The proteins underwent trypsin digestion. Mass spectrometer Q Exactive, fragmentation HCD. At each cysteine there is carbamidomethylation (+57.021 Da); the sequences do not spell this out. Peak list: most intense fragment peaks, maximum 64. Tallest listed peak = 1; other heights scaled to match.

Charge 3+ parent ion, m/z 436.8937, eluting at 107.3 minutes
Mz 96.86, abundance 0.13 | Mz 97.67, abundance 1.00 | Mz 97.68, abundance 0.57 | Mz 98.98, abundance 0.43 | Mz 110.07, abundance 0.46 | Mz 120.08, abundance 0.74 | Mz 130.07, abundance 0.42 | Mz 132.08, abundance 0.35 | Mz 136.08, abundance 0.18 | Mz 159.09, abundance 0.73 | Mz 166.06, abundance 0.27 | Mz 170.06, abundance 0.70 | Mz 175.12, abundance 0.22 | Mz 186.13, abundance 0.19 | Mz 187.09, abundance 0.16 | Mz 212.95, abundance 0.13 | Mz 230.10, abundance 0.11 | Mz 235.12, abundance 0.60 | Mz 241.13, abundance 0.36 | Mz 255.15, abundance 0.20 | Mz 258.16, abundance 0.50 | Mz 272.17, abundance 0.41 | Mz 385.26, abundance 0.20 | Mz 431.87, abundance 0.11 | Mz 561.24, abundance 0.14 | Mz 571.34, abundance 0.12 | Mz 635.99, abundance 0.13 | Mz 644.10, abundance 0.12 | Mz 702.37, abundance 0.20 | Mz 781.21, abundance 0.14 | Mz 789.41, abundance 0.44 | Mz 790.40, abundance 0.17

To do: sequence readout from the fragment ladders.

For precursor m/z 436.8937 and charge 3+: neutral mass 1307.659 Da.

Here is the y series, read from the C-terminus and starting from water plus a proton (19.018):
y1 175.12: +156.10 = R
y2 272.17: +97.05 = P
y3 385.26: +113.09 = L/I
y4 571.34: +186.08 = W
y5 702.37: +131.03 = M
y6 789.41: +87.04 = S
Final y -> MH+: 519.26 = a stretch of undetermined residues

These steps get as far as [gap 519.26]SMWLPR, leaving the gaps open. Leu and Ile weigh the same, so both are written L.

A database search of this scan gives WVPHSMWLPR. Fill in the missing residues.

519.26 Da is WVPH, whose residues add up to 519.259.
The whole peptide comes to 1307.660 Da, against 1307.659 measured.

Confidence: very high
Peak identities: 110.07 -> immonium H, 159.09 -> immonium W, 175.12 -> y1, 255.15 -> y2-NH3, 258.16 -> a2, 272.17 -> y2, 385.26 -> y3, 571.34 -> y4, 702.37 -> y5, 789.41 -> y6